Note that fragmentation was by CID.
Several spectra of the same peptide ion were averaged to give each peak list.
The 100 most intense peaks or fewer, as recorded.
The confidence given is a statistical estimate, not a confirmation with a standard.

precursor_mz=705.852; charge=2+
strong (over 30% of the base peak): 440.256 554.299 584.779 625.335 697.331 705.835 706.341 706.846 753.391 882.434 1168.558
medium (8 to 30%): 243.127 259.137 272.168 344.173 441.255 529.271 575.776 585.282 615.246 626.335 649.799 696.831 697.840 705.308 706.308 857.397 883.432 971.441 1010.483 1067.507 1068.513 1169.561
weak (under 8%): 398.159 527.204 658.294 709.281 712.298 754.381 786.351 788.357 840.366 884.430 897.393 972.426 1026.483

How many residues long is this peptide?
13 residues long.

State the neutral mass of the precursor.
The m/z less the proton mass (1.00728), all multiplied by 2, is 1409.689 Da.

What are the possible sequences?
IETGQEQANPAPR
Est. probability: 0.99

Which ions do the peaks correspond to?
705.835 [parent 2+], 440.256 [y4], 554.299 [y5], 706.846 [parent 2+ 2nd isotope], 882.434 [y8], 625.335 [y6], 706.341 [parent 2+ isotope], 584.779 [y11 2+], 753.391 [y7], 697.331 [parent-NH3 2+], 1168.558 [y11], 696.831 [parent-H2O 2+], 1169.561 [y11 isotope], 971.441 [b9], 1010.483 [y9], 697.840 [parent-NH3 2+ isotope], 1067.507 [y10], 883.432 [y8 isotope], 441.255 [y4 isotope], 585.282 [y11 2+ isotope], 1068.513 [y10 isotope], 243.127 [b2], 272.168 [y2], 626.335 [y6 isotope], 575.776 [y11-H2O 2+], 344.173 [b3], 857.397 [b8], 840.366 [b8-NH3], 786.351 [b7], 884.430 [y8 2nd isotope], 658.294 [b6]

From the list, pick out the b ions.
b2, b3, b6, b7, b8 and b9.

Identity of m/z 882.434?
Peak at m/z 882.434, assigned y8: the last 8 residues (EQANPAPR), charge 1+.